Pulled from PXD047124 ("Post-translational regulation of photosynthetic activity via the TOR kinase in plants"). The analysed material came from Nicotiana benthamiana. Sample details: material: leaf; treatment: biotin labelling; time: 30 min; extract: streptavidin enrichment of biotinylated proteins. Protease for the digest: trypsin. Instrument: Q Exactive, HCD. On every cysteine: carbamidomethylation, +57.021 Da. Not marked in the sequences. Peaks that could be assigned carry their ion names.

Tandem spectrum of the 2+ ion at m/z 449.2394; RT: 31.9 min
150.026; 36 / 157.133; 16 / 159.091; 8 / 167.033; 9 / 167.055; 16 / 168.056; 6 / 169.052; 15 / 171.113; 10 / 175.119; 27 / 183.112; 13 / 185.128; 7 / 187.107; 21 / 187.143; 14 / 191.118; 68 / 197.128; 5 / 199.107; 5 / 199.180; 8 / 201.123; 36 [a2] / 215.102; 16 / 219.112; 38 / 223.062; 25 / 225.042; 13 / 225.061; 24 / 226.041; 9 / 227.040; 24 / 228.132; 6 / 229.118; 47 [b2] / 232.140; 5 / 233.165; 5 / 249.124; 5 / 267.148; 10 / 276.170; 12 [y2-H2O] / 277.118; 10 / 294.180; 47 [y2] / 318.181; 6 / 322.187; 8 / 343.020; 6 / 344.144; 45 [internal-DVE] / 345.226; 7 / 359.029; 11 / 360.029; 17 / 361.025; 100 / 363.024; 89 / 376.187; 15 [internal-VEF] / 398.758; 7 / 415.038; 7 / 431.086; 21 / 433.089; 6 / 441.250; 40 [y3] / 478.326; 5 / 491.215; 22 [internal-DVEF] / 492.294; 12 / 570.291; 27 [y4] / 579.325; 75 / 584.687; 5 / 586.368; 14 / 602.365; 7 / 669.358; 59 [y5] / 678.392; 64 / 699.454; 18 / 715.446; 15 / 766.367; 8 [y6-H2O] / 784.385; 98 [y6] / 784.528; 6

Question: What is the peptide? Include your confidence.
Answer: IDVEFFK
Conf.: secure, 99%

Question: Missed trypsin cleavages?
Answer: No, none.